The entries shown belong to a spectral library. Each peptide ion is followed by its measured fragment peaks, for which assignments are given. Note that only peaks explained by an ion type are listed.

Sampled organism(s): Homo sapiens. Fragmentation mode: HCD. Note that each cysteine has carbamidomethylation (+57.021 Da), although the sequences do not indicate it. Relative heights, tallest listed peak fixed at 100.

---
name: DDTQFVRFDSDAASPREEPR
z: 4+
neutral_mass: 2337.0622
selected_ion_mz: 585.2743
ms2:
  101.071: 7  # immonium Q
  112.087: 6  # immonium R-NH3
  120.081: 15  # immonium F
  175.119: 19  # y1
  203.067: 23  # a2
  230.114: 10  # internal TQ
  231.062: 22  # b2
  255.146: 6  # y2-NH3
  272.172: 100  # y2
  314.099: 8  # b3-H2O
  506.763: 37  # y9++
  544.930: 6  # y14+++
  545.264: 7  # y14+++ 13C
  564.278: 5  # y10++
  577.953: 9  # y15+++
  578.287: 13  # y15+++ 13C
  607.793: 11  # y11++
  626.976: 30  # y16+++
  669.663: 13  # y17+++
  703.345: 9  # y18+++
  738.842: 6  # y13++
  739.342: 6  # y13++ 13C
  766.386: 11  # y6-NH3
  853.418: 8  # y7-NH3
ID confidence: very strong, 99%

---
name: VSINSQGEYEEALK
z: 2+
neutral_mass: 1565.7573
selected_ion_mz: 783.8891
ms2:
  101.072: 41  # immonium Q
  129.102: 52  # y1-H2O
  130.087: 37  # y1-NH3
  136.076: 79  # immonium Y
  147.113: 65  # y1
  159.113: 43  # a2
  169.098: 14  # b2-H2O
  173.129: 83  # internal SI-CO
  183.113: 29  # internal SI-H2O
  186.089: 11  # internal QG
  187.108: 64  # b2
  201.124: 52  # internal SI
  202.083: 31  # internal NS
  216.098: 31  # internal SQ
  228.134: 32  # internal IN
  260.198: 39  # y2
  282.182: 13  # b3-H2O
  293.114: 16  # internal EY
  315.167: 44  # internal SIN
  330.128: 11  # internal EEA
  331.234: 32  # y3
  422.156: 29  # internal EYE
  460.277: 47  # y4
  493.192: 15  # internal YEEA
  589.323: 29  # y5
  752.382: 49  # y6
  881.423: 14  # y7
  938.451: 100  # y8
  1049.481: 39  # y9-NH3
  1153.538: 57  # y10
  1250.563: 15  # y11-NH3
  1267.582: 14  # y11
ID confidence: very strong, 99%

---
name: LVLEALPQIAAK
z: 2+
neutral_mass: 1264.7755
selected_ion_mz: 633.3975
ms2:
  129.103: 7  # y1-H2O
  130.087: 3  # y1-NH3
  147.113: 5  # y1
  185.131: 3  # internal AL
  185.166: 65  # a2
  213.161: 58  # b2
  215.140: 15  # internal LE-CO
  218.151: 3  # y2
  226.119: 11  # internal PQ
  243.135: 24  # internal LE
  289.188: 7  # y3
  314.171: 25  # internal LEA
  326.246: 10  # b3
  339.205: 11  # internal LPQ
  342.204: 4  # internal VLE
  402.273: 8  # y4
  410.240: 8  # internal ALPQ
  413.241: 7  # internal VLEA
  455.287: 4  # b4
  481.280: 7  # internal PQIAA
  498.332: 4  # a5
  526.325: 10  # b5
  627.386: 100  # y6
  740.471: 27  # y7
  811.507: 57  # y8
  922.542: 6  # y9-H2O
  940.551: 41  # y9
  1053.635: 58  # y10
ID confidence: very strong, 99%

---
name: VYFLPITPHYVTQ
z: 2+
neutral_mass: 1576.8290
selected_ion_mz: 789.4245
ms2:
  110.072: 6  # immonium H
  120.082: 26  # immonium F
  130.050: 5  # y1-NH3
  136.077: 49  # immonium Y
  147.077: 5  # y1
  183.150: 6  # internal LP-CO
  211.145: 2  # internal LP
  233.166: 9  # internal FL-CO
  235.120: 28  # internal PH
  235.145: 79  # a2
  248.126: 9  # y2
  261.161: 4  # internal FL
  263.141: 100  # b2
  283.146: 9  # internal YF-CO
  301.131: 9  # internal HY
  311.142: 9  # internal YF
  398.184: 7  # internal PHY
  400.199: 4  # internal HYV
  410.210: 30  # b3
  424.226: 3  # internal YFL
  497.255: 10  # internal PHYV
  546.305: 3  # internal PITPH
  598.302: 6  # internal PHYVT
  647.318: 8  # y5
  709.372: 6  # internal PITPHY
  744.373: 12  # y6
  1055.549: 10  # y9
ID confidence: very strong, 99%